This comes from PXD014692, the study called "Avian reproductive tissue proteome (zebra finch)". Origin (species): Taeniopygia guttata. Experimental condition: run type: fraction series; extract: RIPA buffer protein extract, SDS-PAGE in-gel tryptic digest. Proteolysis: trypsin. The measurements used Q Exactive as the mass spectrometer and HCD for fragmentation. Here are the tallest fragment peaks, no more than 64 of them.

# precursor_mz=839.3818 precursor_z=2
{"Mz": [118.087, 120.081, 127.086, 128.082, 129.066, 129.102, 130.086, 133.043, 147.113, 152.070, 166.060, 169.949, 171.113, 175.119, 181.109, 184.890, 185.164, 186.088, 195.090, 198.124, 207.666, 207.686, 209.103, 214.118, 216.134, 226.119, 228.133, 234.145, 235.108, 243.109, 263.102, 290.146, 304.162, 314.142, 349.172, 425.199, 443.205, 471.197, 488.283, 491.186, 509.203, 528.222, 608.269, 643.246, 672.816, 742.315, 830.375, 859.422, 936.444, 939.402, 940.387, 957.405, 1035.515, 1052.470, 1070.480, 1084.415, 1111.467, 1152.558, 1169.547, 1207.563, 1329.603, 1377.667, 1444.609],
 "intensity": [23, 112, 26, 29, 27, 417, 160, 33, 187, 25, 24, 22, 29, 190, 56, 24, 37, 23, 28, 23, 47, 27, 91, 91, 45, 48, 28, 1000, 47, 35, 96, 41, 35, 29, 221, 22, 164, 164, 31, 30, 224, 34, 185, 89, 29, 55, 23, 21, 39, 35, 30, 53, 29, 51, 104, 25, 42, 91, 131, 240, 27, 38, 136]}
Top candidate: FDAHGDVNTIVC[Carbamidomethyl]N[Deamidated]SK
Probability: 99%
Other candidates: n/a
Formula: C70H108N20O26S | Error: +1.6 ppm | Explained intensity: 80% | Bond coverage: 12 of 14 | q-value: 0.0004 | From protein: Galectin (LGALS1, A0A674HPJ3) | Residues: 52-66 | Measured neutral mass: 1676.749 Da | Order not fixed by the main ion series: F1-D2, N8-T9
Marked peaks:
mz,ion
120.081,Imm-F
129.102,y1-H2O
130.086,y1-NH3
133.043,Imm-C(cam)
147.113,y1
181.109,internal AH-CO
195.090,internal HG
209.103,internal AH
214.118,internal VN
216.134,y2-H2O
234.145,y2
235.108,a2
263.102,b2
349.172,y3
443.205,a4
471.197,b4
491.186,y4-H2O
509.203,y4
528.222,b5
608.269,y5
643.246,b6
672.816,y12++
742.315,b7
830.375,p-H2O++
936.444,y8
939.402,b9-H2O
940.387,b9-NH3
957.405,b9
1035.515,y9
1052.470,b10-H2O
1070.480,b10
1169.547,b11
1207.563,y11
1444.609,b13